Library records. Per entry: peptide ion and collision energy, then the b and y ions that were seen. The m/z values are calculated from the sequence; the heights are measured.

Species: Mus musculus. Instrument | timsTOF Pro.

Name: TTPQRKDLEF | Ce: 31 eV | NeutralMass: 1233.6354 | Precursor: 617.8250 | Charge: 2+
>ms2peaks
295.129;71 (y2)
651.335;24 (y5)
807.436;56 (y6)
827.437;60 (b7)
935.495;83 (y7)
940.521;11 (b8)
1032.547;100 (y8)
1069.564;22 (b9)
//

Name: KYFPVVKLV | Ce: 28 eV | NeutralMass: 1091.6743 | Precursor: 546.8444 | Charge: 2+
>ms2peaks
359.265;25 (y3)
439.234;36 (b3)
458.334;22 (y4)
536.287;27 (b4)
557.402;22 (y5)
635.355;45 (b5)
654.455;100 (y6)
734.424;43 (b6)
801.523;33 (y7)
862.519;16 (b7)
964.587;15 (y8)
975.603;3 (b8)
//

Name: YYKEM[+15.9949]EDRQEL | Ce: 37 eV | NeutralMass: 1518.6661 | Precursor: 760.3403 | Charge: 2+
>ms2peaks
327.134;54 (b2)
389.203;10 (y3)
455.229;45 (b3)
545.304;63 (y4)
584.271;65 (b4)
660.331;46 (y5)
731.307;82 (b5)
789.374;100 (y6)
860.349;31 (b6)
936.409;63 (y7)
975.376;54 (b7)
1065.452;80 (y8)
//

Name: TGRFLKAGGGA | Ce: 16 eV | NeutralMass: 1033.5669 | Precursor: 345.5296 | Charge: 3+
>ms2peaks
352.216;45 (b6 2+)
387.735;37 (b7 2+)
416.245;34 (b8 2+)
438.756;51 (y9 2+)
444.756;61 (b9 2+)
460.251;36 (y6)
462.246;19 (b4)
467.267;100 (y10 2+)
473.267;93 (b10 2+)
573.336;37 (y7)
575.330;31 (b5)
703.425;6 (b6)
720.404;5 (y8)
774.462;23 (b7)
831.484;37 (b8)
876.505;26 (y9)
//

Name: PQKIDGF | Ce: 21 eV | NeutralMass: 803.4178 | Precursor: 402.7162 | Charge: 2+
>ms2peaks
338.135;47 (y3)
354.214;37 (b3)
451.219;32 (y4)
467.298;45 (b4)
579.314;50 (y5)
582.325;28 (b5)
639.346;48 (b6)
707.372;100 (y6)
//

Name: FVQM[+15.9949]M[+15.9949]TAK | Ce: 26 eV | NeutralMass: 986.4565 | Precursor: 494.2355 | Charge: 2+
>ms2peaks
319.198;65 (y3)
375.203;99 (b3)
466.233;79 (y4)
522.238;40 (b4)
613.268;97 (y5)
741.327;53 (y6)
840.395;100 (y7)
//

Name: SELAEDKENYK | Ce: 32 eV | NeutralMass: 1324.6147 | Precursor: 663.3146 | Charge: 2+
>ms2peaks
310.176;91 (y2)
401.203;69 (b4)
424.219;46 (y3)
553.262;100 (y4)
645.273;66 (b6)
681.357;49 (y5)
796.384;49 (y6)
925.426;80 (y7)
996.463;30 (y8)
//

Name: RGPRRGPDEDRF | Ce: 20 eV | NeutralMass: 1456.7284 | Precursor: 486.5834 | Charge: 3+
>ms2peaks
312.196;52 (b5 2+)
322.187;58 (y2)
437.214;48 (y3)
446.747;100 (b8 2+)
467.284;37 (b4)
496.233;48 (y8 2+)
511.268;88 (b9 2+)
566.257;83 (y4)
568.781;58 (b10 2+)
622.810;34 (y10 2+)
651.321;56 (y11 2+)
681.284;26 (y5)
778.337;8 (y6)
835.358;44 (y7)
//

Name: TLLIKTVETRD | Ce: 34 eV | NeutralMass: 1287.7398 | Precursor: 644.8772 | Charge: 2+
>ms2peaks
328.223;23 (b3)
391.194;26 (y3)
441.307;52 (b4)
520.236;26 (y4)
569.402;16 (b5)
619.305;36 (y5)
670.450;45 (b6)
720.352;58 (y6)
769.518;17 (b7)
848.447;100 (y7)
898.561;11 (b8)
961.531;45 (y8)
1074.615;3 (y9)
//

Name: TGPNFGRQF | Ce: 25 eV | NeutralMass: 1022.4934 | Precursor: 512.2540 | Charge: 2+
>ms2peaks
370.172;29 (b4)
450.246;33 (y3)
507.267;64 (y4)
517.241;55 (b5)
574.262;30 (b6)
654.336;100 (y5)
730.363;21 (b7)
768.379;80 (y6)
858.422;48 (b8)
865.432;24 (y7)
922.453;13 (y8)
//

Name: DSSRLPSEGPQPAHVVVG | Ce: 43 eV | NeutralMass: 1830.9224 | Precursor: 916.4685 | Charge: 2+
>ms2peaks
446.199;17 (b4)
510.303;85 (y5)
559.283;55 (b5)
678.393;32 (y7)
743.368;53 (b7)
872.411;100 (b8)
//

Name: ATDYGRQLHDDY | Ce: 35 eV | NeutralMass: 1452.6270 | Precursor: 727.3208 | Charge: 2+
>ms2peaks
508.204;23 (b5)
549.194;100 (y4)
662.278;21 (y5)
664.305;97 (b6)
792.363;76 (b7)
905.448;47 (b8)
1003.459;24 (y8)
1042.506;25 (b9)
//

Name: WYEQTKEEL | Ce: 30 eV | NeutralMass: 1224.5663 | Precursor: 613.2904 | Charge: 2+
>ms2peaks
350.150;66 (b2)
390.187;39 (y3)
479.193;37 (b3)
518.282;80 (y4)
607.251;55 (b4)
619.330;44 (y5)
708.299;36 (b5)
747.388;24 (y6)
836.394;31 (b6)
876.431;100 (y7)
965.436;38 (b7)
1039.494;65 (y8)
1094.479;36 (b8)
//

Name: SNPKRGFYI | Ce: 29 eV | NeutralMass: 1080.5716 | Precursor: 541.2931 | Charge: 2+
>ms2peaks
295.165;38 (y2)
583.331;38 (b5)
655.356;32 (y5)
783.451;37 (y6)
787.421;26 (b7)
880.504;100 (y7)
950.484;38 (b8)
//